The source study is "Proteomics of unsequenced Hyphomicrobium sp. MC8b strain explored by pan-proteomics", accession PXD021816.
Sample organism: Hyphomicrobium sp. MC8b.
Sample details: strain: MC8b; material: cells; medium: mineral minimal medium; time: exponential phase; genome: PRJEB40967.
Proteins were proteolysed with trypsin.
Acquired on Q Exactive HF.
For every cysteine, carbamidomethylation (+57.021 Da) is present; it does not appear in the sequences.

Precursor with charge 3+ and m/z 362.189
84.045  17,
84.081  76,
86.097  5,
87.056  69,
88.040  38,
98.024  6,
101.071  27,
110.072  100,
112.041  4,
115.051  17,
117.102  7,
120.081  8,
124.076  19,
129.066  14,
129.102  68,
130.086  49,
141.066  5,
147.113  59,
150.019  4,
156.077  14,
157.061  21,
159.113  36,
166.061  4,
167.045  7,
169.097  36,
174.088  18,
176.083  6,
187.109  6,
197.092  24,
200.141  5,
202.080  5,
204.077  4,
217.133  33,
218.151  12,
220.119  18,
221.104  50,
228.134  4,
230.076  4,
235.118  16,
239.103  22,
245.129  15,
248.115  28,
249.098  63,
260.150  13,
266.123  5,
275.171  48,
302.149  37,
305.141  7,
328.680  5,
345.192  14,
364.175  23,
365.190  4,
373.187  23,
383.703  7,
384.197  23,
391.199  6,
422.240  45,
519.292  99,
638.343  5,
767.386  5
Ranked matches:
* NSVQHPFGAK: almost certain
Chemical formula: C48H73N15O14
Bond coverage: 7 of 9
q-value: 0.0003
From protein: 5,6,7,8-tetrahydromethanopterin hydro-lyase (HYPDE_31273, N0B337)
Position in protein: 160-169
Residues whose order the peaks leave open: N1-S2, V3-Q4
Ion assignments: {"immonium Q-NH3": 84.05, "immonium K-NH3": 84.08, "a1": 87.06, "immonium Q": 101.07, "immonium H": 110.07, "immonium F": 120.08, "y1-H2O": 129.10, "y1-NH3": 130.09, "y1": 147.11, "a2": 174.09, "y2-H2O": 200.14, "b2": 202.08, "y2": 218.15, "y5++": 260.15, "y3": 275.17, "internal-PFG": 302.15, "y6++": 328.68, "internal-PFGA": 373.19, "y7-NH3++": 384.20, "y4": 422.24, "y5": 519.29, "y7-NH3": 767.39}